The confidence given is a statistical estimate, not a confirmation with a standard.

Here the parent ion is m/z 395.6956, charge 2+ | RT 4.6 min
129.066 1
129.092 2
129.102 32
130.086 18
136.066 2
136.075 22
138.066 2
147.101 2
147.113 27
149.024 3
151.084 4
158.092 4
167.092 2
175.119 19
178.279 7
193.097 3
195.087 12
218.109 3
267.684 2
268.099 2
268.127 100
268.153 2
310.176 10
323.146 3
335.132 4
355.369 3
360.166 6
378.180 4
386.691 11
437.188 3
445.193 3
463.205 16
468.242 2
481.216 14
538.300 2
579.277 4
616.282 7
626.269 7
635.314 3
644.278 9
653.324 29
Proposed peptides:
  HGQGTYK, probability 99%
Calculated monoisotopic mass: 789.3770 Da
Precursor error: -0.4 ppm
Protein match: Radial spoke head 1 homolog (Rsph1, Q8VIG3)
Residues: 54-60
Organism: Mus musculus
Residues the ladder does not order: G4-T5
Annotation: y1 147.113; y2 310.176; y4 468.242; y6 653.324; b2 195.087; b3 323.146; b5 481.216; b6 644.278; y1-H2O 129.102; y1-NH3 130.086; y5-NH3 579.277; y6-H2O 635.314; b5-H2O 463.205; b6-H2O 626.269; a2 167.092; a6 616.282; prec-H2O++ 386.691; imm. Y 136.075

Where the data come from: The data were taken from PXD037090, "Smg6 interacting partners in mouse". Source organism: Mus musculus. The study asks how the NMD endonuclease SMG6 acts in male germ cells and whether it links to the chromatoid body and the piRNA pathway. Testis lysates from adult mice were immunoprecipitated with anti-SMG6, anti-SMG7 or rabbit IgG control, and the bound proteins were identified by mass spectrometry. Sample details: material: chromatoid body from testis; genotype: control (Smg6 floxed, Ngn3-Cre negative); extract: DDX4 immunoprecipitation (chromatoid body isolation). The digest was prepared with trypsin. MS2 spectra: HCD, acquired on LTQ Orbitrap Elite.